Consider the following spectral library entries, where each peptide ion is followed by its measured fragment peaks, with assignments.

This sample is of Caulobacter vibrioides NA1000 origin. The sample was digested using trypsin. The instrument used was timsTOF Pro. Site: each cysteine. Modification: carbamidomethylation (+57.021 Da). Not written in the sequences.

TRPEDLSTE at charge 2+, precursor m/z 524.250
1011.468=1000 799.393=832(b7) 599.277=793(b5) 300.117=640 712.355=604(b6)
781.380=416(b7-H2O) 771.394=365(a7) 900.446=264(b8) 994.460=203 501.271=160
684.361=160(a6) 400.200=139(b7(2+)) 754.323=103 411.196=98 882.442=90(b8-H2O)
668.291=86 432.711=84 543.254=83 391.691=80(b7-NH3(2+)) 392.704=80
609.145=80 377.685=78 782.359=77(b7-NH3) 397.574=72 441.730=72
445.131=71 343.188=66 300.141=65(b5(2+)) 420.206=65 506.760=65
893.495=65 925.277=64 472.139=63 318.184=62 456.214=61
360.170=60 377.193=60 783.400=60 871.415=60 872.447=60(a8)
Confidence: probable